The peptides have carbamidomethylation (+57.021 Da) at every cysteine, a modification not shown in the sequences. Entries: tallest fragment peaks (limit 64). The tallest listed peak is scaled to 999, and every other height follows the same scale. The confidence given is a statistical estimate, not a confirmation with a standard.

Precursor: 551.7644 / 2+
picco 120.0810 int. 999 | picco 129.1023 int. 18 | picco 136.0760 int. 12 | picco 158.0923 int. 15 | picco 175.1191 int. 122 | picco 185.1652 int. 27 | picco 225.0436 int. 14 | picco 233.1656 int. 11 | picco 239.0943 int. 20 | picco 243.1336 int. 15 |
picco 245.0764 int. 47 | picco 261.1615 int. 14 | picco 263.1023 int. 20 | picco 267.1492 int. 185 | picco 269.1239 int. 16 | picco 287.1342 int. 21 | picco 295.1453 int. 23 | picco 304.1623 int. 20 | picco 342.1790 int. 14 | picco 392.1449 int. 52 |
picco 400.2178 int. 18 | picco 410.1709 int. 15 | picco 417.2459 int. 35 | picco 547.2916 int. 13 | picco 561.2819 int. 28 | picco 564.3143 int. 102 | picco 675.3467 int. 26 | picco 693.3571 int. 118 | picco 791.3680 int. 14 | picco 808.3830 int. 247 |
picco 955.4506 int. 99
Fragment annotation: 120.0810 immonium F, 158.0923 y1-NH3, 175.1191 y1, 233.1656 int. FL-CO, 243.1336 int. LE, 245.0764 int. DE, 261.1615 int. FL, 263.1023 int. FD, 267.1492 a2, 287.1342 y2-NH3, 295.1453 b2, 304.1623 y2, 392.1449 int. FDE, 400.2178 y3-NH3, 410.1709 b3, 417.2459 y3, 547.2916 y4-NH3, 564.3143 y4, 675.3467 y5-H2O, 693.3571 y5, 808.3830 y6, 955.4506 y7
Top hit: FFDEFLER
Confidence in the match: 0.99
Could also be: nothing close
Elemental formula: C53H71N11O15
Monoisotopic mass: 1101.5131 Da
Precursor mass error: +1.0 ppm
Matched intensity: 93%
Bond coverage: 7 of 7
Neutral mass: 1101.514 Da
Order not shown by the fragments: none

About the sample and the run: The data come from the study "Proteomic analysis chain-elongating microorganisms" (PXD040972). Sample details: organism: Clostridium kluyveri-dominated enrichment culture; material: cell pellet; medium: mineral medium. Enzyme used for proteolysis: trypsin. Peptides were fragmented with HCD and the spectra were recorded on Q Exactive.